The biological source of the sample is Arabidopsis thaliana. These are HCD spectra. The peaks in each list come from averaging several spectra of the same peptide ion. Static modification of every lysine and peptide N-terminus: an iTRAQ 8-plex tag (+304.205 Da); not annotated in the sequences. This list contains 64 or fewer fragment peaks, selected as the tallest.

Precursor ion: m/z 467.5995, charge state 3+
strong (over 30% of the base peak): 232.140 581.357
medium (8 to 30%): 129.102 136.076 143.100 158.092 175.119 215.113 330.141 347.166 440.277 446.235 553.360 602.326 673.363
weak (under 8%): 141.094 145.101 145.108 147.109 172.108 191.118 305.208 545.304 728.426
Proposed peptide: YLFAGVVDGR, 0.99
Explained intensity: 84% | Residues whose order the peaks leave open: Y1-L2
Peak labels: 175.119 [y1], 232.140 [y2], 347.166 [y3], 446.235 [y4], 545.304 [y5], 602.326 [y6], 673.363 [y7], 581.357 [b2], 728.426 [b3], 158.092 [y1-NH3], 215.113 [y2-NH3], 330.141 [y3-NH3], 440.277 [a1], 553.360 [a2], 136.076 [imm Y], 305.208 [whole tag]